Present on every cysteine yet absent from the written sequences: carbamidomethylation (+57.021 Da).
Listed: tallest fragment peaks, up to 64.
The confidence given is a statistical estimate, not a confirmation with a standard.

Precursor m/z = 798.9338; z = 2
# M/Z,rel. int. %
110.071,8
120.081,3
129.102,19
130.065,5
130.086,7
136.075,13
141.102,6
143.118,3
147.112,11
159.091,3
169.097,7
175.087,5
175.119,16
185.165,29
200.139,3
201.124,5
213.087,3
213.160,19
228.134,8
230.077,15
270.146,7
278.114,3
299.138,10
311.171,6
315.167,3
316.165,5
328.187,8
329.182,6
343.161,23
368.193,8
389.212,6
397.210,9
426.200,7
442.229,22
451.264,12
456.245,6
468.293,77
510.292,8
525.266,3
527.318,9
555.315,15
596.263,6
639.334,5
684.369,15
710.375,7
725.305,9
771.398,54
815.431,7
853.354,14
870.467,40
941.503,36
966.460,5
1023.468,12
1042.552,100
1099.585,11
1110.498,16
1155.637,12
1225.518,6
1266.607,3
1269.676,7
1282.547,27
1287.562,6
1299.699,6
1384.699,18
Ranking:
1) VIN[Deamidated]NITAVSSEPPVR: very strong
Elemental formula: C69H117N19O24
Monoisotopic mass: 1595.8519 Da
Error: +0.7 ppm
Share of listed intensity explained: 66%
Bond coverage: 10 of 14
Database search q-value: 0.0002
Protein: G protein-regulated inducer of neurite outgrowth 3 (Gprin3, Q8BWS5)
Taxon: Mus musculus
Neutral mass: 1595.853 Da
Order taken from the database: V1-I2, S10-E11, P12-V14
Fragment ions: {"175.119": "y1", "185.165": "a2", "200.139": "int NI-CO", "213.160": "b2", "228.134": "int NI", "230.077": "int N[Deamidated]N", "311.171": "int NIT-H2O", "328.187": "b3", "329.182": "int NIT", "343.161": "int IN[Deamidated]N", "442.229": "b4", "451.264": "y4-NH3", "456.245": "int IN[Deamidated]NI", "468.293": "y4", "527.318": "a5", "555.315": "b5", "639.334": "b6-NH3", "684.369": "y6", "710.375": "b7-NH3", "771.398": "y7", "870.467": "y8", "941.503": "y9", "1042.552": "y10", "1155.637": "y11", "1269.676": "y12", "1384.699": "y13"}

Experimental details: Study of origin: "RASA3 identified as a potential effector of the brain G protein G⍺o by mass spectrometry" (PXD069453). The sample analysed here came from Mus musculus. The sample: material: whole brain lysate immunoprecipitate; treatment: anti-Gαo IP, GTPγS; dose: 100 µM nucleotide; extract: gel plug in-gel tryptic digest. Digestion of the proteins employed trypsin. Measurements were performed with Q Exactive Plus as the instrument.